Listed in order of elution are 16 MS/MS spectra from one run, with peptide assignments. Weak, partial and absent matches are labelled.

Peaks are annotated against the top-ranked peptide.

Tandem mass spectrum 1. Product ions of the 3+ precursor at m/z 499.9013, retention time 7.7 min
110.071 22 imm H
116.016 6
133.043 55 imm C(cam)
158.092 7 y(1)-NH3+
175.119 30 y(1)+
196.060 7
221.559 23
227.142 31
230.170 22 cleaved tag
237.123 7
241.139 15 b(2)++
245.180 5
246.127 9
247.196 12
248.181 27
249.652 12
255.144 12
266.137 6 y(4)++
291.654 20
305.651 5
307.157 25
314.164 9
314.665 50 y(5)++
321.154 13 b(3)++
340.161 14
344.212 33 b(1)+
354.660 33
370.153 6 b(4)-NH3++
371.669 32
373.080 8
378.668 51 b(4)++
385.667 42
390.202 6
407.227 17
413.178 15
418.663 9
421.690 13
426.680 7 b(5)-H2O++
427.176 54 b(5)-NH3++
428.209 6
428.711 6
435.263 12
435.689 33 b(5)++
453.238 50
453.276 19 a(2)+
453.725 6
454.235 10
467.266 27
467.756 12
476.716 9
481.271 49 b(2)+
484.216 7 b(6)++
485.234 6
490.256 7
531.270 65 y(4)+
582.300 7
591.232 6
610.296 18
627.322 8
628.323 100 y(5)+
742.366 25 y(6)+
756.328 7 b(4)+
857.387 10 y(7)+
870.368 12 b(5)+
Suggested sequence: (tmt)-NHC(cam)DNPPC(cam)VR
Certainty: 99%
Modifications: a TMT 6/10/11-plex tag on the N-terminus, carbamidomethylation on C3 and carbamidomethylation on C8 | Molecular formula: C57[13C]4H97N20[15N]O19S2 | Calculated mass: 1496.6816 Da | Precursor mass error: +0.3 ppm | Cleavages seen: 7 of 9 | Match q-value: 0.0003 | Order not fixed by the main ion series: P7-V9

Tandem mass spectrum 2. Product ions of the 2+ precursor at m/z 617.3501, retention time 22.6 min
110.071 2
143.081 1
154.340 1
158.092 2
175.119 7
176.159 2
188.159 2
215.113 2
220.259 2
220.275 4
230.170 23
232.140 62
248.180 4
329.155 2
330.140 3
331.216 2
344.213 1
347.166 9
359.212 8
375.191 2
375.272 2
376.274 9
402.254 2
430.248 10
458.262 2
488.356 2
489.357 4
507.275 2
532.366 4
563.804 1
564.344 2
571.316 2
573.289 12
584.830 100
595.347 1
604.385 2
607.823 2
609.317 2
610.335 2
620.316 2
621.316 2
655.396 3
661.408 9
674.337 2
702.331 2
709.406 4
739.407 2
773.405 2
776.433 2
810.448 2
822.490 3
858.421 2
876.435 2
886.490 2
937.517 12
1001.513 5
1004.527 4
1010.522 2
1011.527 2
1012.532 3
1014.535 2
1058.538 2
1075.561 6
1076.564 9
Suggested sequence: unknown

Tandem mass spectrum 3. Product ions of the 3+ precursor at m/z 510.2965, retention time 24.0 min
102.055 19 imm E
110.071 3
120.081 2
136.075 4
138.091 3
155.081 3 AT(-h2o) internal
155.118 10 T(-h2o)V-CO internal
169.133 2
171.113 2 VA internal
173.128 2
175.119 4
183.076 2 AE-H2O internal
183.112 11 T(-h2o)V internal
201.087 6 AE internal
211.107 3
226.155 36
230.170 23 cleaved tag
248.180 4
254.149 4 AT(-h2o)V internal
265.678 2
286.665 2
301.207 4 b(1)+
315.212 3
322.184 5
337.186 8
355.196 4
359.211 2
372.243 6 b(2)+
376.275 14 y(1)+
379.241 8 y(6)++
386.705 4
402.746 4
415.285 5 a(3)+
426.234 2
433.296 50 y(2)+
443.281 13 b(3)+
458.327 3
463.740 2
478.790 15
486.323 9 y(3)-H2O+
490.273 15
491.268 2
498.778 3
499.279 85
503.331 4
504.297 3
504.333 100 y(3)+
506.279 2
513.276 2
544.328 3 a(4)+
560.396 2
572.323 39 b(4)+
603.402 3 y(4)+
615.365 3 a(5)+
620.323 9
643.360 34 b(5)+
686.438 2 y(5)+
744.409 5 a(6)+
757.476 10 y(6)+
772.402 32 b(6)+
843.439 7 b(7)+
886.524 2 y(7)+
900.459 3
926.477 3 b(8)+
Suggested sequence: (tmt)-AAAEAEAT(-h2o)VAGK(tmt)
Certainty: 90%
Modifications: a TMT 6/10/11-plex tag on the N-terminus, dehydration on T8 and a TMT 6/10/11-plex tag on K12 | Molecular formula: C61[13C]8H115N15[15N]2O21 | Calculated mass: 1527.8663 Da | Precursor mass error: +0.9 ppm | Cleavages seen: 11 of 11 | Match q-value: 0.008 | Protein's organism: Oceanidesulfovibrio marinus | Order not fixed by the main ion series: none

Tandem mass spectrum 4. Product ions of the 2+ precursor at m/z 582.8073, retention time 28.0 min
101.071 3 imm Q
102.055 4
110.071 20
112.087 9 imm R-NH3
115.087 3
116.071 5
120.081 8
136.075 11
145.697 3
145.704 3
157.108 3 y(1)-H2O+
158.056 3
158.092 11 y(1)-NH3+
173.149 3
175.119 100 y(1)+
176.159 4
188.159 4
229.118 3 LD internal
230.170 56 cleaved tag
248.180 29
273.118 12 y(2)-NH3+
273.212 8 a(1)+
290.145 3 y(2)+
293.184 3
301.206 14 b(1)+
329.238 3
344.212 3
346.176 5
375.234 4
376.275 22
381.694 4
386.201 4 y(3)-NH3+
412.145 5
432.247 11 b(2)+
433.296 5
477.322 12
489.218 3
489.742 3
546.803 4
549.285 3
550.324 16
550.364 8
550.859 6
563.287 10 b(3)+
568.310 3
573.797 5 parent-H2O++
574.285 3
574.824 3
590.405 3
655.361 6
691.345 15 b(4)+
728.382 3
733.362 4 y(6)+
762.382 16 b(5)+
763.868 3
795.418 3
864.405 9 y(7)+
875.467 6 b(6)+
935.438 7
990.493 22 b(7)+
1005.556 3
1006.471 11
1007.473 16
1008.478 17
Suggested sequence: (tmt)-AMMQALDR
Certainty: 99%
Modifications: a TMT 6/10/11-plex tag on the N-terminus | Molecular formula: C45[13C]4H86N13[15N]O14S2 | Calculated mass: 1163.5994 Da | Precursor mass error: +0.6 ppm | Cleavages seen: 7 of 7 | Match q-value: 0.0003 | Protein's organism: Oceanidesulfovibrio marinus | Order not fixed by the main ion series: none

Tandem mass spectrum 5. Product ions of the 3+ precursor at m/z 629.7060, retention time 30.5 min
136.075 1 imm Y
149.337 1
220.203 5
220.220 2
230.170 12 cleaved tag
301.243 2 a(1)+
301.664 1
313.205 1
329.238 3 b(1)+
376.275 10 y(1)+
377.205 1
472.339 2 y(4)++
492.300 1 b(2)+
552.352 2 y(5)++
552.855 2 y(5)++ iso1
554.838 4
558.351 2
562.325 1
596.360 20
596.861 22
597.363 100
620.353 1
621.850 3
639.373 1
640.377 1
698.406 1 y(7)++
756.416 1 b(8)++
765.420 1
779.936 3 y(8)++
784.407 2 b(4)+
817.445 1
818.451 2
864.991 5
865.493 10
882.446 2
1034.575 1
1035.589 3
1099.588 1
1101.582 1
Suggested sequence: (tmt)-VYYEC(cam)PIK(tmt)K(tmt)
Certainty: 80%

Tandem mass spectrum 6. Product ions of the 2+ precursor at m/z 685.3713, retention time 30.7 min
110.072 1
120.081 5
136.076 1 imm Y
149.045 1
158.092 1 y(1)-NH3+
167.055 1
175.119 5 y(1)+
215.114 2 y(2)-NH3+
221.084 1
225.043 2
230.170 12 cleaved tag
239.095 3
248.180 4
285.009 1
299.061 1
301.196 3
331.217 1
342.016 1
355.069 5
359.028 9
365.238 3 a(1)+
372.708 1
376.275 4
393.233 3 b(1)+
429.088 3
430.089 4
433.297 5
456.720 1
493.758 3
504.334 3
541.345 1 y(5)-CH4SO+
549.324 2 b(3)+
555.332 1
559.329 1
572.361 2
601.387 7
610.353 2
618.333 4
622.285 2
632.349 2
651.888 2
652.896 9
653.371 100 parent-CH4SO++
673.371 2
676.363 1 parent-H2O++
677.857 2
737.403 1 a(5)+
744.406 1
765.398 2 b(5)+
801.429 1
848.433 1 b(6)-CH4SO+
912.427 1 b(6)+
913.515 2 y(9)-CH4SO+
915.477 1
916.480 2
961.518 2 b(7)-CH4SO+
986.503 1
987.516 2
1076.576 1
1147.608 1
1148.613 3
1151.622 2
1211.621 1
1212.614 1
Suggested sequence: (tmt)-YGVSEM(ox)LIGR
Certainty: 75%

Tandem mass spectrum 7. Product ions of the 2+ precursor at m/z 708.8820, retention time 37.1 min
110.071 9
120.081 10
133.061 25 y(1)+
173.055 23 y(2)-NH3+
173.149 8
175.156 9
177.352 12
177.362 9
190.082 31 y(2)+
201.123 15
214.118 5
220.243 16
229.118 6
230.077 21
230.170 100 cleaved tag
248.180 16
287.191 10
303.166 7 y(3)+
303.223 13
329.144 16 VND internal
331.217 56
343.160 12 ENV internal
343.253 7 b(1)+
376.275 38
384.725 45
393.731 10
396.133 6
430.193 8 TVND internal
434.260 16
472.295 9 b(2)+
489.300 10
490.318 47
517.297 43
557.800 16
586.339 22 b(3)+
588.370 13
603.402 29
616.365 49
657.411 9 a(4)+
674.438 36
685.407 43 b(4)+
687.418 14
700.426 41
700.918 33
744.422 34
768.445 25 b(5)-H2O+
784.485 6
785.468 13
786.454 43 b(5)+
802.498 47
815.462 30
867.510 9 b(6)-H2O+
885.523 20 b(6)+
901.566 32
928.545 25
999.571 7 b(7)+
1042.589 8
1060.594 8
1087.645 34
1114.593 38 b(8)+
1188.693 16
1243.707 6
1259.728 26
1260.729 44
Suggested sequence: (tmt)-LENVTVNDLGN
Certainty: 99%
Modifications: a TMT 6/10/11-plex tag on the N-terminus | Molecular formula: C57[13C]4H102N15[15N]O22 | Calculated mass: 1415.7459 Da | Precursor mass error: +2.5 ppm | Cleavages seen: 10 of 10 | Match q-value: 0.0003 | Protein's organism: Oceanidesulfovibrio marinus | Order not fixed by the main ion series: none

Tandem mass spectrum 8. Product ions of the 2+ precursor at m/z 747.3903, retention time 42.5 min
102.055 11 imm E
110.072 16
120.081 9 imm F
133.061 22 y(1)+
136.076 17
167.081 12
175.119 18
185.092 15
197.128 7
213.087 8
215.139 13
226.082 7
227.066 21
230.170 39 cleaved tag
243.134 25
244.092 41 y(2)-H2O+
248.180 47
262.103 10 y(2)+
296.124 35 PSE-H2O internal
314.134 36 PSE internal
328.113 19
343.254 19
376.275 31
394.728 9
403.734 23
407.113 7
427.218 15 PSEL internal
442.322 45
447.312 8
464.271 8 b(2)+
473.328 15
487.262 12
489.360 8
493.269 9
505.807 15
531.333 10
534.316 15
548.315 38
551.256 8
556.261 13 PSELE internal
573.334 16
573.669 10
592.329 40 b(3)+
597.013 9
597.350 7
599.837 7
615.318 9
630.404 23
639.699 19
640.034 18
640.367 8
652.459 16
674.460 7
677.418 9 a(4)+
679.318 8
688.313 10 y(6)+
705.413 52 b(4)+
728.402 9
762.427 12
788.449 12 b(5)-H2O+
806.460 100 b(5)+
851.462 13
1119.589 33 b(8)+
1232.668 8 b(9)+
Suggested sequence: (tmt)-SFQITPSELEN
Certainty: 99%
Modifications: a TMT 6/10/11-plex tag on the N-terminus | Molecular formula: C63[13C]4H105N14[15N]O23 | Calculated mass: 1492.7612 Da | Precursor mass error: +3.2 ppm | Cleavages seen: 7 of 10 | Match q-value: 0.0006 | Protein's organism: Oceanidesulfovibrio marinus | Order not fixed by the main ion series: S1-F2, P6-E8

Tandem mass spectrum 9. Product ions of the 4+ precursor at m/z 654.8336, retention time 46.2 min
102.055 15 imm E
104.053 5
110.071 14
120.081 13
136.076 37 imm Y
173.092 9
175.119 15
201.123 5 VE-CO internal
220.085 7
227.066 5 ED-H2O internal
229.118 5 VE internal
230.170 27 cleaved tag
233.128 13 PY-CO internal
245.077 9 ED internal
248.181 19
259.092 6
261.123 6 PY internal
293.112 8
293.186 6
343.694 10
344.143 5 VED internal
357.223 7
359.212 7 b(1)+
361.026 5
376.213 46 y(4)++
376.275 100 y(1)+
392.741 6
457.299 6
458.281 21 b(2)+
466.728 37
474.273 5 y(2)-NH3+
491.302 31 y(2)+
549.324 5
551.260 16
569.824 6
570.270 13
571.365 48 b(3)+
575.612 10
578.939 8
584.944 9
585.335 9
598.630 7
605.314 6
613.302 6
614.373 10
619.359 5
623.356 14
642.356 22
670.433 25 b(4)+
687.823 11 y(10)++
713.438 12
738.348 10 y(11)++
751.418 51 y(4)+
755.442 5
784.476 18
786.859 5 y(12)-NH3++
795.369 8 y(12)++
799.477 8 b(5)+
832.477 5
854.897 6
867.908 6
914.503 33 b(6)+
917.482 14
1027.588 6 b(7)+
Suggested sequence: (tmt)-EVLVEDLNTGAQDTLPYDK(tmt) and a calcium ion in place of two protons (+37.947 Da), position not fixed by the fragments
Certainty: 90%

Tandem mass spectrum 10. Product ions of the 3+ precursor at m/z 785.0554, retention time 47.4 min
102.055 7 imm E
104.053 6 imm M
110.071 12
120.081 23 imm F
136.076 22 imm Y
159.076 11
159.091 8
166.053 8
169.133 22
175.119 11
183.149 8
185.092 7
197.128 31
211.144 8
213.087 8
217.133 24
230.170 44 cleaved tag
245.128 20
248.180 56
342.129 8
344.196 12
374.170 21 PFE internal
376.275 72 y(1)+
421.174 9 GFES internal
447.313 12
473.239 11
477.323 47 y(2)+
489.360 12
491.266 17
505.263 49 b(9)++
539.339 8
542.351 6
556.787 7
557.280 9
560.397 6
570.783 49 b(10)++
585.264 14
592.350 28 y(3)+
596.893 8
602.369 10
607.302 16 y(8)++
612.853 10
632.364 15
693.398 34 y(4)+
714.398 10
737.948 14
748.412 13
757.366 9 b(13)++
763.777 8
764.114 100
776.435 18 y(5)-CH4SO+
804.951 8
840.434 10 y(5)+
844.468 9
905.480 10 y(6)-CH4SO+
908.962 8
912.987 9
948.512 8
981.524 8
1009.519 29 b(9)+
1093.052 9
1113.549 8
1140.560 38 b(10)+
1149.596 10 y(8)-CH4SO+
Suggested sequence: LRVGFESGYMPFEM(ox)TDTK(tmt)
Certainty: 85%
Modifications: oxidation on M14 and a TMT 6/10/11-plex tag on K18 | Molecular formula: C102[13C]4H162N23[15N]O32S2 | Calculated mass: 2352.1333 Da | Precursor mass error: +4.7 ppm | Cleavages seen: 7 of 17 | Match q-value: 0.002 | Protein's organism: Oceanidesulfovibrio marinus | Order not fixed by the main ion series: L1-Y9, P11-E13

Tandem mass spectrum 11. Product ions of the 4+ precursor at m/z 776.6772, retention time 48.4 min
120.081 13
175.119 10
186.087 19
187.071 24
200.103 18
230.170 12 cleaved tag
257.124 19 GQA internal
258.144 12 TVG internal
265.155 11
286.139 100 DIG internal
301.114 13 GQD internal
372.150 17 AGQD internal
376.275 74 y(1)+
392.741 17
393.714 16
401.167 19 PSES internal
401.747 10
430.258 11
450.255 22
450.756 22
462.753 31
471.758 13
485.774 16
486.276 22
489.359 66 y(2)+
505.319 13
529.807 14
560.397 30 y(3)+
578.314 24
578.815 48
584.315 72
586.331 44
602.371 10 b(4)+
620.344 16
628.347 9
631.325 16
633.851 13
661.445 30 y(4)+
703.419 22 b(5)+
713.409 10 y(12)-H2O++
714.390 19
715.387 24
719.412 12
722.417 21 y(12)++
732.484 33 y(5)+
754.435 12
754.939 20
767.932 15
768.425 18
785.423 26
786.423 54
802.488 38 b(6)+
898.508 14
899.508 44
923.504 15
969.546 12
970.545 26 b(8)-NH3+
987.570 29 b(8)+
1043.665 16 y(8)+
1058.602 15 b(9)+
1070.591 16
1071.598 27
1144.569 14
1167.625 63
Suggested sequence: (tmt)-TGLTTVGQAGQDIGMPSESPTIATALK(tmt) as its M+1 isotope
Certainty: 90%
Modifications: a TMT 6/10/11-plex tag on the N-terminus and a TMT 6/10/11-plex tag on K27 | Molecular formula: C128[13C]8H230N32[15N]2O45S | Calculated mass: 3101.6684 Da | Cleavages seen: 12 of 26 | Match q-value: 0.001 | Order not fixed by the main ion series: T1-T4, G7-Q8, G10-M15, P16-S19, P20-I22

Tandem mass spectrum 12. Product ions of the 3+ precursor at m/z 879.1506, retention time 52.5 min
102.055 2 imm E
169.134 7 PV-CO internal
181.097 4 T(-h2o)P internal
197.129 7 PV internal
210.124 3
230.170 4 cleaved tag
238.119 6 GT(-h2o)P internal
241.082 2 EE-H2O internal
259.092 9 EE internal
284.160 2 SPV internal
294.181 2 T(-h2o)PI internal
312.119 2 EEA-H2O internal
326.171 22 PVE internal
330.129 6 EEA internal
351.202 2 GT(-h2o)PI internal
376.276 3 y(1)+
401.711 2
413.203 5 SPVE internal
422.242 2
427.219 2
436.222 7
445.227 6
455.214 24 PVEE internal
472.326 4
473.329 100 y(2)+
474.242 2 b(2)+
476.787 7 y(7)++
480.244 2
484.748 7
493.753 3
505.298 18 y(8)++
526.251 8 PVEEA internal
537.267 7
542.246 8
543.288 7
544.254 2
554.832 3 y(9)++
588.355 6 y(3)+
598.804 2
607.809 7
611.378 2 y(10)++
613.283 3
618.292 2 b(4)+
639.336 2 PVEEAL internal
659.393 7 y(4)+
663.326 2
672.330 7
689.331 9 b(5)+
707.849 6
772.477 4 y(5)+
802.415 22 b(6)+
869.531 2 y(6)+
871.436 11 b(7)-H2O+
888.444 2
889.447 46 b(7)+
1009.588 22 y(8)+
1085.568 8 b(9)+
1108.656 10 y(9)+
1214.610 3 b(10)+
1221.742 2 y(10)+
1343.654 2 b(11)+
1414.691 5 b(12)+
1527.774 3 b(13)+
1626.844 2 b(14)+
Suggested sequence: (tmt)-DESGALSPVEEALVGT(-h2o)PIADPK(tmt)
Certainty: 90%
Modifications: a TMT 6/10/11-plex tag on the N-terminus, dehydration on T16 and a TMT 6/10/11-plex tag on K22 | Molecular formula: C111[13C]8H193N25[15N]2O39 | Calculated mass: 2634.4158 Da | Precursor mass error: +5.4 ppm | Cleavages seen: 18 of 21 | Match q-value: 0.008 | Protein's organism: Oceanidesulfovibrio marinus | Order not fixed by the main ion series: D1-E2, S3-G4, P8-V9

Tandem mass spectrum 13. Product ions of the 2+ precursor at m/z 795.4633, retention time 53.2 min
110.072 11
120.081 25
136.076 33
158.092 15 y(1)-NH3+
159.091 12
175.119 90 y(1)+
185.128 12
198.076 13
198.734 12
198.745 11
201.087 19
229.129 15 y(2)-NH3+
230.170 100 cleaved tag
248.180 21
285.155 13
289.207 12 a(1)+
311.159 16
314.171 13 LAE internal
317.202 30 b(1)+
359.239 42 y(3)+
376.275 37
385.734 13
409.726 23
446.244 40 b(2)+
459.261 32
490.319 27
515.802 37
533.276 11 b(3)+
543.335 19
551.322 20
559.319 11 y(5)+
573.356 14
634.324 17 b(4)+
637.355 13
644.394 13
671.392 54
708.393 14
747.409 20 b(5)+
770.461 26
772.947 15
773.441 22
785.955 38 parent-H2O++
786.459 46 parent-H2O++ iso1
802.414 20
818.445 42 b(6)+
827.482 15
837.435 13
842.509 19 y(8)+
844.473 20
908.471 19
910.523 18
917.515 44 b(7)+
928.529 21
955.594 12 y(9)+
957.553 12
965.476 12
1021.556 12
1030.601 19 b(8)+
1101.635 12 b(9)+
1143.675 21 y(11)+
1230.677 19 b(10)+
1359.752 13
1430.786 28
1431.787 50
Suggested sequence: (tmt)-SESTLAVLAELAR as its M+1 isotope
Certainty: 99%
Modifications: a TMT 6/10/11-plex tag on the N-terminus | Molecular formula: C66[13C]4H122N17[15N]O23 | Calculated mass: 1587.9035 Da | Cleavages seen: 11 of 12 | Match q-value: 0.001 | Order not fixed by the main ion series: L11-A12

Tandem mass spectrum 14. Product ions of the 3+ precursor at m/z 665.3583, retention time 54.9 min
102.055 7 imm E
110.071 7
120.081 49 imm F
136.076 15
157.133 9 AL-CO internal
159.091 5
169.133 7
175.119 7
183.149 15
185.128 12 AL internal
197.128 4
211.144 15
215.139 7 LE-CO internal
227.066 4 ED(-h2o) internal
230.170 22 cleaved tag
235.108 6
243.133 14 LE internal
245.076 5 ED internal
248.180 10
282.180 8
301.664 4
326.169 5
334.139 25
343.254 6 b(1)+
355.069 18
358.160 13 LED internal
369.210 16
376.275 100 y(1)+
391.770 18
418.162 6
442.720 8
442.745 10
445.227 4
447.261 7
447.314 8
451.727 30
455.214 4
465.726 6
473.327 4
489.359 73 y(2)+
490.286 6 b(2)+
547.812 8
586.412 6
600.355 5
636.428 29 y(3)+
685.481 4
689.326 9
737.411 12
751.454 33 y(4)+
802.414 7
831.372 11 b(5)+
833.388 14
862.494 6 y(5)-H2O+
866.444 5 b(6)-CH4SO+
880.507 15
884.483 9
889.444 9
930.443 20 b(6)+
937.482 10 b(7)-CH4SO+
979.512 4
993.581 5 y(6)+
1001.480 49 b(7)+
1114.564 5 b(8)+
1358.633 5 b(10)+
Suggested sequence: (tmt)-LM(ox)ED(-h2o)DVALEDFLK(tmt)
Certainty: 35%
Could also be: (tmt)-LM(ox)EDD(-h2o)VALEDFLK(tmt), 35%; (tmt)-LM(ox)E(-h2o)DDVALEDFLK(tmt), 20%
The peaks do not settle the modification site.
Protein's organism: Oceanidesulfovibrio marinus

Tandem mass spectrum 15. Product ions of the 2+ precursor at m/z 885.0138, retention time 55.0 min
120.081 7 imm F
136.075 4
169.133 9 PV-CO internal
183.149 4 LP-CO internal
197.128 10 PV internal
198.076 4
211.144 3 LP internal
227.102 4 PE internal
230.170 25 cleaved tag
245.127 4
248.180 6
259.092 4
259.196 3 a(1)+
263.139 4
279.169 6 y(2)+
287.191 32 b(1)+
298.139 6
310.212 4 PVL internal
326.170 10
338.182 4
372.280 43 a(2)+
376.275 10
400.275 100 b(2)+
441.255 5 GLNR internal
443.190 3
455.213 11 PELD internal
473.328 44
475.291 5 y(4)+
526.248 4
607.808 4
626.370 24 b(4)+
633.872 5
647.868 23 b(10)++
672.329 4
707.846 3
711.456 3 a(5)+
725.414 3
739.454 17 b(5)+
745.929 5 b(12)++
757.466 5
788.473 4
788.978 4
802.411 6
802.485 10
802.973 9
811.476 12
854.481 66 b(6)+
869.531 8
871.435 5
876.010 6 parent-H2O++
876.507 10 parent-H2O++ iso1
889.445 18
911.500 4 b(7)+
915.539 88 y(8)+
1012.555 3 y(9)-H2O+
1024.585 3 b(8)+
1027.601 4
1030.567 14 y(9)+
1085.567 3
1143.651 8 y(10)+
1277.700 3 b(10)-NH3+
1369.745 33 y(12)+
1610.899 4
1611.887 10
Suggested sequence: (tmt)-GLPELDGLNRPVLF
Certainty: 99%
Modifications: a TMT 6/10/11-plex tag on the N-terminus | Molecular formula: C79[13C]4H134N19[15N]O22 | Calculated mass: 1768.0086 Da | Precursor mass error: +2.5 ppm | Cleavages seen: 9 of 13 | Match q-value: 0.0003 | Protein's organism: Oceanidesulfovibrio marinus | Order not fixed by the main ion series: P3-E4, N9-R10, P11-V12, L13-F14

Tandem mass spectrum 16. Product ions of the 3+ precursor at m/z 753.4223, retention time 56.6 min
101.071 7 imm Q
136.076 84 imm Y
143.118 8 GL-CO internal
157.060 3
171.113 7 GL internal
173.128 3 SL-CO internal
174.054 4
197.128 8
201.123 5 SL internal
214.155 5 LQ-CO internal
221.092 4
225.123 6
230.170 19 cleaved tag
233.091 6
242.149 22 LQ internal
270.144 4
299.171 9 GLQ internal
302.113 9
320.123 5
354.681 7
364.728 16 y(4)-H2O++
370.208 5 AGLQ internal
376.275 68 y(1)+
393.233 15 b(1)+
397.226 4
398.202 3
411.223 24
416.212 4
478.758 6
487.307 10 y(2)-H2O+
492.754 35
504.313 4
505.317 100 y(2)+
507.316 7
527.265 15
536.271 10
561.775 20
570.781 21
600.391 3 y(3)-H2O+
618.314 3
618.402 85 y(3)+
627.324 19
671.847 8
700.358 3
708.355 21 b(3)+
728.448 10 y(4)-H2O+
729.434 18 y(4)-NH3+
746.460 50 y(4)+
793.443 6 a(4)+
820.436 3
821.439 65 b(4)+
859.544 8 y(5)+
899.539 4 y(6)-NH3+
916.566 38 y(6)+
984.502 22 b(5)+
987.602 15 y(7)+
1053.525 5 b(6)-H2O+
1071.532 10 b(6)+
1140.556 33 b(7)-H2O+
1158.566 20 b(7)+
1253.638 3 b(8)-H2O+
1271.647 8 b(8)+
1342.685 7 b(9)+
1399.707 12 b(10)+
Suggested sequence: (tmt)-YPW(diox)IYSSLAGLQLEK(tmt)
Certainty: 90%
Modifications: a TMT 6/10/11-plex tag on the N-terminus, dioxidation on W3 and a TMT 6/10/11-plex tag on K15 | Molecular formula: C101[13C]8H166N20[15N]2O29 | Calculated mass: 2257.2400 Da | Precursor mass error: +2.2 ppm | Cleavages seen: 13 of 14 | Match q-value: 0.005 | Order not fixed by the main ion series: P2-W3

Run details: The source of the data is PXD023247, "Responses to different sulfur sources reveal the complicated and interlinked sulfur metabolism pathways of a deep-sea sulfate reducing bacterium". Taxon: Oceanidesulfovibrio marinus. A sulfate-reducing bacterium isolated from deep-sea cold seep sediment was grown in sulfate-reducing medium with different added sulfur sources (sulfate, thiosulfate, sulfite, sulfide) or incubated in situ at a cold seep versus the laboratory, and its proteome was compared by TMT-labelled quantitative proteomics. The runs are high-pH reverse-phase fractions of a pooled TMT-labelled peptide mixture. The enzyme used for digestion was trypsin. Acquisition: HCD on Q Exactive Plus.